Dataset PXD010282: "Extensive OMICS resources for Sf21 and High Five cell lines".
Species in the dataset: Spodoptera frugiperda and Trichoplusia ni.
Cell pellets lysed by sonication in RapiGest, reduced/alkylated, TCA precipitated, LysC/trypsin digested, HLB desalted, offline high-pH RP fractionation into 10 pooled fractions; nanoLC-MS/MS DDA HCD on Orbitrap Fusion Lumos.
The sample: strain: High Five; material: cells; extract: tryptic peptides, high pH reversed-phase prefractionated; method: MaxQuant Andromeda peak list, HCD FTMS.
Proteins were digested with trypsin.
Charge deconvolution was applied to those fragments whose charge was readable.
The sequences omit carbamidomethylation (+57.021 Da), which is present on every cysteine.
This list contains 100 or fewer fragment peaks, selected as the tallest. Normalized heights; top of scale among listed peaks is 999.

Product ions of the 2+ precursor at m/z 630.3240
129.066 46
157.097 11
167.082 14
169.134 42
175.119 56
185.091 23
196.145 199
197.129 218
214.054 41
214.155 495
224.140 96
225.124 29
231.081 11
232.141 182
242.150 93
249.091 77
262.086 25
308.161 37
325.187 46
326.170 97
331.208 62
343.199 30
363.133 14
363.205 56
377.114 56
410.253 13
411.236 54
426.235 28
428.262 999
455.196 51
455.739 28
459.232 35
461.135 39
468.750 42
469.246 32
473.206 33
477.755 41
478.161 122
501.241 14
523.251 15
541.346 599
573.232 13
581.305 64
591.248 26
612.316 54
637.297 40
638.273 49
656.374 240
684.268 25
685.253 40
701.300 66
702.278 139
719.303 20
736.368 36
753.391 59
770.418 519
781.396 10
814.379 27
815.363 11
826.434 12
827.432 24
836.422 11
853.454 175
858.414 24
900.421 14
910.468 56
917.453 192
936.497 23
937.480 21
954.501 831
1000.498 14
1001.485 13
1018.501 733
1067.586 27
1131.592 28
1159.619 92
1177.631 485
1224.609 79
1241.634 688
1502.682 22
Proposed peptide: QITM[+15.9949]NDLPVGR, very high, 99%
Mods: oxidation on M4 | Elemental formula: C52H90N16O18S | Backbone bonds with an ion: 10 of 10 | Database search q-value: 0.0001 | Precursor neutral mass: 1258.633 Da | Stretches of unproven order: none
Assignments: y4 at 428.262, y9-CH4SO at 954.501, y9 at 1018.501, y5 at 541.346, y7 at 770.418, a2 at 214.155, y6 at 656.374, int. PV at 197.129, y8 at 917.453, y2 at 232.141, y8-CH4SO at 853.454, b6-NH3 at 702.278, int. TM[+15.9949]ND at 478.161, b3-NH3 at 326.170, b2-H2O at 224.140, b2 at 242.150, int. TM[+15.9949] at 249.091, b6-H2O at 701.300, y3 at 331.208, y7-NH3 at 753.391, y1 at 175.119, int. M[+15.9949]ND at 377.114, y4-NH3 at 411.236, b3-H2O at 325.187, int. PV-CO at 169.134, y8^2 at 459.232, b4-NH3 at 473.206, b3 at 343.199, b2-NH3 at 225.124, y10 at 1131.592, b4-CH4SO at 426.235, y10-CH4SO at 1067.586, b7-H2O at 814.379, int. M[+15.9949]N at 262.086, b6 at 719.303, y8-NH3 at 900.421, y9-H2O at 1000.498, int. TM[+15.9949]N at 363.133, y9-NH3^2 at 501.241, y4-H2O at 410.253, int. TM[+15.9949]-H2O at 231.081, b7-NH3 at 815.363, int. VG at 157.097